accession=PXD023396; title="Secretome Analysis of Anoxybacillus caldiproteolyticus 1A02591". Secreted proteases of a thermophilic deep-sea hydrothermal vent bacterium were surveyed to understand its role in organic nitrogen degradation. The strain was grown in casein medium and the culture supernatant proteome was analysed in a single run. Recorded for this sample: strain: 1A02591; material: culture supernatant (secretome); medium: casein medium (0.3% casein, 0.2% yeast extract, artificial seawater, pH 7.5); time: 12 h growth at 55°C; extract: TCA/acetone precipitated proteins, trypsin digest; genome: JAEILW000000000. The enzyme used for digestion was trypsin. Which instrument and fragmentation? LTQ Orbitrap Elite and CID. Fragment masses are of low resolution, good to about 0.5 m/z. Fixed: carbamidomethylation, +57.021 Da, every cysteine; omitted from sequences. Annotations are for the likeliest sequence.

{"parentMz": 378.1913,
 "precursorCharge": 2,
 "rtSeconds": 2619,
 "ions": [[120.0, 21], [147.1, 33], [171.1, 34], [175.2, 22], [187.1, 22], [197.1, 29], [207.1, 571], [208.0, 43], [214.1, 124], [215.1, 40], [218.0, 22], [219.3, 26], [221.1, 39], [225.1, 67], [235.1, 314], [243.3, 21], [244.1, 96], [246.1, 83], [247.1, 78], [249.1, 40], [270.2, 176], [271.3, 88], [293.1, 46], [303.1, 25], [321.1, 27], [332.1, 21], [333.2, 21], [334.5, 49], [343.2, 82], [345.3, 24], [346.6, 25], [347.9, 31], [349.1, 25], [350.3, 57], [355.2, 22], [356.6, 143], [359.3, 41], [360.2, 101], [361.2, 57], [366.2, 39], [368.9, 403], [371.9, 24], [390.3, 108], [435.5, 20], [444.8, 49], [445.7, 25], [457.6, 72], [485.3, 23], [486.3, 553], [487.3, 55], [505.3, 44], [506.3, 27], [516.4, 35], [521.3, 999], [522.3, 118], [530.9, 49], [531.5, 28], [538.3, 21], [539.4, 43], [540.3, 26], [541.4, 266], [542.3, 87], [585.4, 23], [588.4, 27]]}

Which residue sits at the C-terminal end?
Lysine, i.e. K.

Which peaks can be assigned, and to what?
y1+ +K at 147.1 | y2+ +V at 246.1 | y3+ +G at 303.1 | y4+ +S at 390.3 | y5+ +M at 521.3 | b2+ +SF at 235.1 | b3+ +M at 366.2 | a2+ at 207.1 | prec-H2O++ at 368.9 | immonium F at 120.0 | y5+ M+1 at 522.3

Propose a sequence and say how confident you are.
SFMSGVK (firm)

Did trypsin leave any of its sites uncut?
None.

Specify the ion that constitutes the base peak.
At m/z 521.3: y5+, corresponding to the last 5 residues (MSGVK), charge 1+.

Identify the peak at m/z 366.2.
Peak at m/z 366.2, assigned b3+: the first 3 residues (SFM), charge 1+.

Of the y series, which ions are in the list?
y1, y2, y3, y4 and y5.